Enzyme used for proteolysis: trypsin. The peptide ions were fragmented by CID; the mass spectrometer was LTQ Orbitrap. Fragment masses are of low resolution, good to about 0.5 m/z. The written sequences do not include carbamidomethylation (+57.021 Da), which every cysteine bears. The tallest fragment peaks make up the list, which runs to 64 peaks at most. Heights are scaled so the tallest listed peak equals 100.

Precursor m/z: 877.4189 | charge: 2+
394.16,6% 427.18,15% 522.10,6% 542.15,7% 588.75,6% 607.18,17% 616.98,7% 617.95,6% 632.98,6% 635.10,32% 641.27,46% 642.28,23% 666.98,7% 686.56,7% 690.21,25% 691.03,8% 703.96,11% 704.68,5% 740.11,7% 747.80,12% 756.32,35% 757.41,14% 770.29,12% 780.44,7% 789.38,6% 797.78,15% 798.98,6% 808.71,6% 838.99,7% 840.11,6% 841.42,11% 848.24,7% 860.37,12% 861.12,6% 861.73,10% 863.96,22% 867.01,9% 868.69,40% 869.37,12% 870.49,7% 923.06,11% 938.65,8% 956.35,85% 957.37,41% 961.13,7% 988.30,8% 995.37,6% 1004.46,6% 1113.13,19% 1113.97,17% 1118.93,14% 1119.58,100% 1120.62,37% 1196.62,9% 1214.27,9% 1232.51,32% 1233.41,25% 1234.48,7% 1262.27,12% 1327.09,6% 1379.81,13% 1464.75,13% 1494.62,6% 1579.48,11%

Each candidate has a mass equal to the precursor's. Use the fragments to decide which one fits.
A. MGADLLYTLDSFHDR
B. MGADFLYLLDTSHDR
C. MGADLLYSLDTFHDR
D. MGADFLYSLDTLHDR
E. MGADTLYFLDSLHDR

Candidate D: MGADFLYSLDTLHDR. How many b and y ions match? 7 for A, 13 for B, 7 for C, 18 for D and 8 for E.

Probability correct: 99%
Peak identities: 427.18 y3+; 522.10 b5+; 607.18 a6+; 635.10 b6+; 641.27 y5+; 642.28 y5+ isotope; 690.21 y11++; 747.80 y12++; 756.32 y6+; 757.41 y6+ isotope; 770.29 a7+; 780.44 b7-H2O+; 868.69 p-H2O++; 869.37 y7+; 870.49 y7+ isotope; 956.35 y8+; 957.37 y8+ isotope; 1119.58 y9+; 1120.62 y9+ isotope; 1196.62 b11-H2O+; 1214.27 b11+; 1232.51 y10+; 1233.41 y10+ isotope; 1379.81 y11+; 1464.75 b13+; 1494.62 y12+; 1579.48 b14+